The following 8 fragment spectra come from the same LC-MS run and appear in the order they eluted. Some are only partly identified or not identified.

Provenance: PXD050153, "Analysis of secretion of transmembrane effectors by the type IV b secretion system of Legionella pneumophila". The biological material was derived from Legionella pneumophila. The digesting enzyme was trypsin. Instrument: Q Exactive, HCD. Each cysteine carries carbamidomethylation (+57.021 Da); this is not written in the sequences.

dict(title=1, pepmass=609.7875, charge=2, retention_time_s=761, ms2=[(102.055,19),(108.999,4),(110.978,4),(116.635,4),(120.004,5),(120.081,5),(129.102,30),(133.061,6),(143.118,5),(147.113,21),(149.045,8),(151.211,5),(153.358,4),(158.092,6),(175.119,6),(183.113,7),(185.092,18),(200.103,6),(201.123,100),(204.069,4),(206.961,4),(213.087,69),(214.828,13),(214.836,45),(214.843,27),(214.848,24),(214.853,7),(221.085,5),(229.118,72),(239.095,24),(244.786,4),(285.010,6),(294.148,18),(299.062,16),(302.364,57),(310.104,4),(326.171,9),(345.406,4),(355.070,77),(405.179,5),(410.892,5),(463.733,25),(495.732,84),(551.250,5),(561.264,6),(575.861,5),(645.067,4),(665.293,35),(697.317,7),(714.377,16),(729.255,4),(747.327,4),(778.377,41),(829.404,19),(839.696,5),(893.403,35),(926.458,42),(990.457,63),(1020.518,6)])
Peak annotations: [(147.113, "y(1) +K"), (294.148, "y(2) +M[Oxidation]"), (551.250, "y(4) +QQ[Deamidated]"), (665.293, "y(5) +N"), (778.377, "y(6) +I"), (893.403, "y(7) +D"), (990.457, "y(8) +P"), (495.732, "y(8)++"), (229.118, "b(2) +VE"), (326.171, "b(3) +P"), (129.102, "y(1)-H2O"), (405.179, "y(3)-H2O"), (714.377, "y(6)-CH4SO"), (829.404, "y(7)-CH4SO"), (926.458, "y(8)-CH4SO"), (463.733, "y(8)-CH4SO++"), (201.123, "a(2)"), (185.092, "PD-CO internal"), (213.087, "PD internal"), (697.317, "PDINQQ[Deamidated] internal"), (102.055, "imm. E")]
Likeliest peptide: VEPDINQQ[Deamidated]M[Oxidation]K (0.55) / VEPDINQ[Deamidated]QM[Oxidation]K (0.40)
The peaks do not settle the modification site.

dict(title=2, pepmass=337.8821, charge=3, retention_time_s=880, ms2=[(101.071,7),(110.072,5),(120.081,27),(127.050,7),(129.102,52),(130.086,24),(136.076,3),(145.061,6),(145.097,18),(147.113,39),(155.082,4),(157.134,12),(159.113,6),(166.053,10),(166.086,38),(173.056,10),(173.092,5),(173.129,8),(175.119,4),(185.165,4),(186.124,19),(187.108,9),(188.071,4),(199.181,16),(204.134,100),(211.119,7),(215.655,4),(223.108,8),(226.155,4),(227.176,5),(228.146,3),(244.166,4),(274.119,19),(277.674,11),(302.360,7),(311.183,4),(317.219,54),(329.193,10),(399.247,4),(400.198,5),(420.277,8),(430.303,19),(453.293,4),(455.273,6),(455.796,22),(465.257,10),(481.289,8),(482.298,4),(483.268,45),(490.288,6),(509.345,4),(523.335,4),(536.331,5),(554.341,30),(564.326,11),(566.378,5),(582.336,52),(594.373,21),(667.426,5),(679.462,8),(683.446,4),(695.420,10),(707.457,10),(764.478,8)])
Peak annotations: [(147.113, "y(1) +K"), (204.134, "y(2) +G"), (317.219, "y(3) +I"), (159.113, "y(3)++"), (430.303, "y(4) +I"), (215.655, "y(4)++"), (683.446, "y(7) +PGV"), (420.277, "y(8)++ +R"), (455.796, "y(9)++ +A"), (173.092, "b(2) +TA"), (329.193, "b(3) +R"), (483.268, "b(5) +PG"), (582.336, "b(6) +V"), (695.420, "b(7) +I"), (129.102, "y(1)-H2O"), (130.086, "y(1)-NH3"), (186.124, "y(2)-H2O"), (187.108, "y(2)-NH3"), (155.082, "b(2)-H2O"), (311.183, "b(3)-H2O"), (465.257, "b(5)-H2O"), (564.326, "b(6)-H2O"), (145.097, "a(2)"), (455.273, "a(5)"), (554.341, "a(6)"), (667.426, "a(7)"), (199.181, "II-CO internal"), (227.176, "II internal"), (228.146, "AR internal")]
Likeliest peptide: TARPGVIIGK (0.99)

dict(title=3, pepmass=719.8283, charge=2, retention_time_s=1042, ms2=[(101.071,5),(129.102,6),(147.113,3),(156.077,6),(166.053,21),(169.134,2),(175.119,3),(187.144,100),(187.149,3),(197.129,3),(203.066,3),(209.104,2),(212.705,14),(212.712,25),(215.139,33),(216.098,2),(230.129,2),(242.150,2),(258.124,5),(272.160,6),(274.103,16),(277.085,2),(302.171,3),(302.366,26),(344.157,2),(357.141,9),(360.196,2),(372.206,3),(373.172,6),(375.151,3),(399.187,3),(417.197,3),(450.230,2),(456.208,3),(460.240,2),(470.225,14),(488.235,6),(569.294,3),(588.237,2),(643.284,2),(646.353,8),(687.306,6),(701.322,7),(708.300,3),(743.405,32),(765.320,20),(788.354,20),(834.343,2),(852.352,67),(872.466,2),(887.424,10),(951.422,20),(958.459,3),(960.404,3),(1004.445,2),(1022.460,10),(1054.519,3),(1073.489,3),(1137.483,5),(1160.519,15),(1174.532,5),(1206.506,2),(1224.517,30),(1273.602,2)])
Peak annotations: [(166.053, "y(1) +M[Oxidation]"), (708.300, "y(6)"), (765.320, "y(7) +G"), (852.352, "y(8) +S"), (951.422, "y(9) +V"), (1022.460, "y(10) +A"), (1137.483, "y(11) +D"), (1224.517, "y(12) +S"), (215.139, "b(2) +TI"), (302.171, "b(3) +S"), (417.197, "b(4) +D"), (488.235, "b(5) +A"), (1174.532, "b(12)"), (1273.602, "b(13) +V"), (701.322, "y(7)-CH4SO"), (788.354, "y(8)-CH4SO"), (834.343, "y(8)-H2O"), (887.424, "y(9)-CH4SO"), (958.459, "y(10)-CH4SO"), (1004.445, "y(10)-H2O"), (1073.489, "y(11)-CH4SO"), (1160.519, "y(12)-CH4SO"), (1206.506, "y(12)-H2O"), (197.129, "b(2)-H2O"), (399.187, "b(4)-H2O"), (470.225, "b(5)-H2O"), (569.294, "b(6)-H2O"), (187.144, "a(2)"), (460.240, "a(5)"), (203.066, "SD internal"), (274.103, "SDA internal"), (373.172, "SDAV internal")]
Likeliest peptide: TISDAVSGGRDDVM[Oxidation] (0.99)

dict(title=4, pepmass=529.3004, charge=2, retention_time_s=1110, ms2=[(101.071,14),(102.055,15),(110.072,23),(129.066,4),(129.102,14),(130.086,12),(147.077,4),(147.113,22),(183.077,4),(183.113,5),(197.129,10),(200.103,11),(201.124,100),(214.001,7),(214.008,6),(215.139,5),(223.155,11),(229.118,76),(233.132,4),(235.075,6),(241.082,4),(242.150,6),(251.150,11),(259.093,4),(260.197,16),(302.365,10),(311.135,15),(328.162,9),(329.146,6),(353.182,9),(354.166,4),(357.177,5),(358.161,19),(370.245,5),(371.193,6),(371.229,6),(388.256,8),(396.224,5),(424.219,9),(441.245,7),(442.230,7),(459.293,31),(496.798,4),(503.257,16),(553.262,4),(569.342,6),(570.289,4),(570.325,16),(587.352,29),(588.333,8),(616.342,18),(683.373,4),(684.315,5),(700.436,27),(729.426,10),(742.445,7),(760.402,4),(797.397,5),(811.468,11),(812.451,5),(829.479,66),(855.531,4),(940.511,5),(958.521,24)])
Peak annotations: [(147.113, "y(1) +K"), (260.197, "y(2) +I"), (388.256, "y(3) +Q"), (459.293, "y(4) +A"), (587.352, "y(5) +Q"), (700.436, "y(6) +I"), (829.479, "y(7) +Q[Deamidated]"), (958.521, "y(8) +E"), (229.118, "b(2) +VE"), (358.161, "b(3) +Q[Deamidated]"), (129.102, "y(1)-H2O"), (130.086, "y(1)-NH3"), (370.245, "y(3)-H2O"), (371.229, "y(3)-NH3"), (570.325, "y(5)-NH3"), (812.451, "y(7)-NH3"), (940.511, "y(8)-H2O"), (201.124, "a(2)"), (200.103, "QA internal"), (241.082, "EQ[Deamidated]-H2O internal"), (242.150, "IQ internal"), (259.093, "EQ[Deamidated] internal"), (328.162, "QAQ internal"), (371.193, "Q[Deamidated]IQ internal"), (441.245, "IQAQ internal"), (442.230, "Q[Deamidated]IQA internal"), (101.071, "imm. Q"), (102.055, "imm. E")]
Likeliest peptide: VEQ[Deamidated]IQAQIK (0.99)

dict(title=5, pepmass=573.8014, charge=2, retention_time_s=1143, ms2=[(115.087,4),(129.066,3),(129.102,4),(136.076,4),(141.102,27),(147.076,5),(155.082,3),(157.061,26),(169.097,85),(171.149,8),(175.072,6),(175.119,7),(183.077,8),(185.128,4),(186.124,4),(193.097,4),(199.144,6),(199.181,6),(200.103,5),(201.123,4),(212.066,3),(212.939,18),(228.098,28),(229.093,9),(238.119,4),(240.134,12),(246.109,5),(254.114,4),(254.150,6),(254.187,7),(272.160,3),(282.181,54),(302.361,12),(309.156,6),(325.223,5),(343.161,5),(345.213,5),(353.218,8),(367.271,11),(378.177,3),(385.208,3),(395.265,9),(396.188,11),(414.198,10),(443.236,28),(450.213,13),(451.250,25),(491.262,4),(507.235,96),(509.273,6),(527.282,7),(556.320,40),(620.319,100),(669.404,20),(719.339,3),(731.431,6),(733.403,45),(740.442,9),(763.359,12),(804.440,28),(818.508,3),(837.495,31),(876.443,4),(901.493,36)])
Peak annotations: [(175.119, "y(1) +R"), (450.213, "y(4) +GM[Oxidation]A"), (507.235, "y(5) +G"), (620.319, "y(6) +I"), (733.403, "y(7) +I"), (804.440, "y(8) +A"), (901.493, "y(9) +P"), (451.250, "y(9)++"), (175.072, "b(2) +SS"), (246.109, "b(3) +A"), (343.161, "b(4) +P"), (414.198, "b(5) +A"), (527.282, "b(6) +I"), (443.236, "y(5)-CH4SO"), (556.320, "y(6)-CH4SO"), (669.404, "y(7)-CH4SO"), (740.442, "y(8)-CH4SO"), (837.495, "y(9)-CH4SO"), (157.061, "b(2)-H2O"), (228.098, "b(3)-H2O"), (396.188, "b(5)-H2O"), (509.273, "b(6)-H2O"), (147.076, "a(2)"), (141.102, "AP-CO internal"), (169.097, "AP internal"), (185.128, "AI internal"), (240.134, "APA internal"), (282.181, "PAI internal"), (353.218, "APAI internal"), (395.265, "PAII internal")]
Likeliest peptide: SSAPAIIGGM[Oxidation]AR (0.99)

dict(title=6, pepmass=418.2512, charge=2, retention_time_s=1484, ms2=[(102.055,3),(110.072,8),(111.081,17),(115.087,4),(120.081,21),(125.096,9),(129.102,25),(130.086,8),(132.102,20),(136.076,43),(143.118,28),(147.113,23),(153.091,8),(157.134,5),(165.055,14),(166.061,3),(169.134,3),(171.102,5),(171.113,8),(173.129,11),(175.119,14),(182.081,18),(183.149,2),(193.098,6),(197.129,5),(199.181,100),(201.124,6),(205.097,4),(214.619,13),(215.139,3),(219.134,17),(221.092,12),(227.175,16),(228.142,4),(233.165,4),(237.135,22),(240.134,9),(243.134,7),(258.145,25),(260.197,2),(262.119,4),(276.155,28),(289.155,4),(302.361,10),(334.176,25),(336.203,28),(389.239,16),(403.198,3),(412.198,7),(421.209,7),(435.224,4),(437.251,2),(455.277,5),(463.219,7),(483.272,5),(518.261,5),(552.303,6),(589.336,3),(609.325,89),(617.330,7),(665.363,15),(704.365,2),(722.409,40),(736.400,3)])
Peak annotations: [(147.113, "y(1) +K"), (276.155, "y(2) +E"), (389.239, "y(3) +I"), (552.303, "y(4) +Y"), (609.325, "y(5) +G"), (722.409, "y(6) +L"), (227.175, "b(2) +LL"), (129.102, "y(1)-H2O"), (130.086, "y(1)-NH3"), (258.145, "y(2)-H2O"), (199.181, "a(2)"), (143.118, "LG-CO internal"), (171.113, "LG internal"), (193.098, "GY-CO internal"), (215.139, "IE-CO internal"), (221.092, "GY internal"), (243.134, "IE internal"), (334.176, "LGY internal"), (463.219, "GYIE internal"), (102.055, "imm. E"), (136.076, "imm. Y")]
Likeliest peptide: LLGYIEK (0.99)

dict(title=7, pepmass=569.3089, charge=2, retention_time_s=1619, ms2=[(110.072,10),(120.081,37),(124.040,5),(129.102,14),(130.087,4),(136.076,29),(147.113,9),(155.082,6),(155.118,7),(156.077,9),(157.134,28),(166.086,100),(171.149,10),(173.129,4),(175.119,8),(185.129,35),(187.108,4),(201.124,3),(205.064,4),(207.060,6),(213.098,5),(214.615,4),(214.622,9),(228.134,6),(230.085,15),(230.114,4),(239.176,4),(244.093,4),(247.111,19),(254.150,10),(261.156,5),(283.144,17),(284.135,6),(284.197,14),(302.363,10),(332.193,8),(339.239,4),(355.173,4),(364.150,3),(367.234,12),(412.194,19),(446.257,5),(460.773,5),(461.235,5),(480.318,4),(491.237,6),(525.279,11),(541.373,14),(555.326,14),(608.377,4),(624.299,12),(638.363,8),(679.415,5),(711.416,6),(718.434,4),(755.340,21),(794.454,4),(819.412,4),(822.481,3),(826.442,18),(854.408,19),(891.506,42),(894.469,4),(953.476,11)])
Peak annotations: [(147.113, "y(1) +K"), (261.156, "y(2) +N"), (332.193, "y(3) +A"), (461.235, "y(4) +E"), (624.299, "y(5) +Y"), (755.340, "y(6) +M"), (854.408, "y(7) +V"), (953.476, "y(8) +V"), (185.129, "b(2) +AL"), (284.197, "b(3) +V"), (129.102, "y(1)-H2O"), (130.087, "y(1)-NH3"), (157.134, "a(2)"), (364.150, "YEA internal"), (136.076, "imm. Y")]
Likeliest peptide: ALVVMYEANK (0.90)

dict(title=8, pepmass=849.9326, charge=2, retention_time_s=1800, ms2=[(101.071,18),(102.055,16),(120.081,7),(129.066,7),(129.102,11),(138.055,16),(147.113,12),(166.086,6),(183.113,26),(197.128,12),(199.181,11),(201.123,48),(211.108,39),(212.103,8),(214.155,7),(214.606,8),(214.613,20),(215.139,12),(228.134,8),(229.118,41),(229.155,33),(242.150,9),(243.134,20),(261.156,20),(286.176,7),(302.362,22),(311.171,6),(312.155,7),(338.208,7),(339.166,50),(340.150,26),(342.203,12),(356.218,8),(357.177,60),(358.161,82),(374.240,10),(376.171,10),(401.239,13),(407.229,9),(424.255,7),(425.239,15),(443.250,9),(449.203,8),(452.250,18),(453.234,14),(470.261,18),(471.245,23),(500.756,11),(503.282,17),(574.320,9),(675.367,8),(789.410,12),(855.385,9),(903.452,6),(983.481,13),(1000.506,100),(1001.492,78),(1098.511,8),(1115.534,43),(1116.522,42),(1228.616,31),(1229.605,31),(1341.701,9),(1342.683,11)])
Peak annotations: [(147.113, "y(1) +K"), (261.156, "y(2) +N"), (374.240, "y(3) +L"), (503.282, "y(4) +E"), (574.320, "y(5) +A"), (675.367, "y(6) +T"), (789.410, "y(7) +N"), (903.452, "y(8) +N"), (1000.506, "y(9) +P"), (500.756, "y(9)++"), (1115.534, "y(10) +D"), (1228.616, "y(11) +L"), (1341.701, "y(12) +I"), (229.118, "b(2) +EV"), (358.161, "b(3) +Q[Deamidated]"), (471.245, "b(4) +I"), (129.102, "y(1)-H2O"), (983.481, "y(9)-NH3"), (1098.511, "y(10)-NH3"), (211.108, "b(2)-H2O"), (340.150, "b(3)-H2O"), (453.234, "b(4)-H2O"), (102.055, "a(1)"), (201.123, "a(2)"), (443.250, "a(4)"), (212.103, "PN internal"), (215.139, "Q[Deamidated]I-CO internal"), (228.134, "LN internal"), (243.134, "Q[Deamidated]I internal"), (339.166, "ELN-H2O internal"), (342.203, "VQ[Deamidated]I internal"), (356.218, "Q[Deamidated]IL internal"), (357.177, "ELN internal")]
Likeliest peptide: EVQ[Deamidated]ILDPNNTAELNK (0.30) / EVQILDPNNTAELNK with an M+1 precursor (0.10) / EVQILDPN[Deamidated]NTAELNK (0.05)